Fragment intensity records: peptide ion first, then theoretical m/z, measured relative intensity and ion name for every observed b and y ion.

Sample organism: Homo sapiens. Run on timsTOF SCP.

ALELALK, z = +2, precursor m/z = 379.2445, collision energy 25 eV
260.1969 = 53 <y2>
331.2340 = 60 <y3>
444.3181 = 47 <y4>
573.3607 = 100 <y5>
686.4447 = 20 <y6>

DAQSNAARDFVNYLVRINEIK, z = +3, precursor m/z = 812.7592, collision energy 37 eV
260.1969 = 62 <y2>
465.2072 = 34 <b9 2+>
587.2420 = 49 <b6>
588.2756 = 100 <b11 2+>
645.2971 = 75 <b12 2+>
814.3802 = 56 <b8>
871.5359 = 34 <y7>
984.6201 = 30 <y8>
1076.4756 = 39 <b10>
1089.0403 = 64 <b19 2+>
1145.5824 = 73 <b20 2+>
1147.6833 = 28 <y9>
1161.1217 = 52 <y20 2+>

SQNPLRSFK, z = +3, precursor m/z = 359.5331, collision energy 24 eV
191.1103 = 8 <y3 2+>
374.2292 = 100 <y6 2+>
537.3143 = 79 <y4>
650.3984 = 69 <y5>
747.4512 = 67 <y6>
861.4941 = 32 <y7>
989.5527 = 8 <y8>

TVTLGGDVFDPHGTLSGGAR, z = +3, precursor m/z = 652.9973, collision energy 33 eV
302.1711 = 27 <b3>
303.1775 = 28 <y3>
360.1990 = 27 <y4>
415.2551 = 15 <b4>
428.2252 = 26 <y9 2+>
447.2310 = 28 <y5>
476.7516 = 100 <y10 2+>
534.2651 = 27 <y11 2+>
560.3151 = 15 <y6>
607.7993 = 26 <y12 2+>
644.3250 = 25 <b7>
657.3335 = 29 <y13 2+>
661.3628 = 22 <y7>
714.8469 = 36 <y14 2+>
718.3842 = 49 <y8>
743.3577 = 24 <y15 2+>
743.3934 = 25 <b8>
771.8684 = 61 <y16 2+>
828.4105 = 61 <y17 2+>
855.4431 = 15 <y9>
878.9343 = 17 <y18 2+>
890.4618 = 7 <b9>
952.4959 = 29 <y10>
1067.5228 = 12 <y11>
1214.5913 = 6 <y12>
1313.6597 = 10 <y13>
1542.7295 = 12 <y16>

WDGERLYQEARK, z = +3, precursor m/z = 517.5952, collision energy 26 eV
503.2936 = 24 <y4>
532.3040 = 56 <y8 2+>
625.3360 = 42 <y10 2+>
631.3522 = 39 <y5>
682.8495 = 100 <y11 2+>
757.3628 = 24 <b6>

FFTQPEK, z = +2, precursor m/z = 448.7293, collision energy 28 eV
295.1441 = 22 <b2>
373.2082 = 100 <y3>
396.1918 = 53 <b3>
501.2668 = 23 <y4>
602.3144 = 63 <y5>
621.3031 = 14 <b5>
749.3828 = 33 <y6>

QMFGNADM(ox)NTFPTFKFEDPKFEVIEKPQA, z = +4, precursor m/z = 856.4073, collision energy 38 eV
315.1663 = 65 <y3>
443.2613 = 28 <y4>
572.3038 = 33 <y5>
643.3611 = 100 <y11 2+>
685.3879 = 32 <y6>
764.3032 = 31 <b7>
784.4564 = 32 <y7>
873.8843 = 44 <b15 2+>
911.3386 = 26 <b8>
913.4989 = 30 <y8>
1025.3815 = 24 <b9>
1060.5674 = 10 <y9>
1069.4534 = 26 <b18 2+>
1075.5620 = 40 <y18 2+>
1126.4292 = 17 <b10>
1182.0272 = 23 <b20 2+>
1285.7151 = 28 <y11>

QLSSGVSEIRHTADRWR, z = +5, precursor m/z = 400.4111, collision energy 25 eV
402.7092 = 45 <y6 2+>
471.2386 = 100 <y7 2+>
473.2354 = 4 <b5>
517.2994 = 38 <y3>
597.8149 = 64 <b11 2+>
632.3263 = 38 <y4>
713.8685 = 48 <y11 2+>
763.4028 = 50 <y12 2+>
788.3785 = 53 <b8>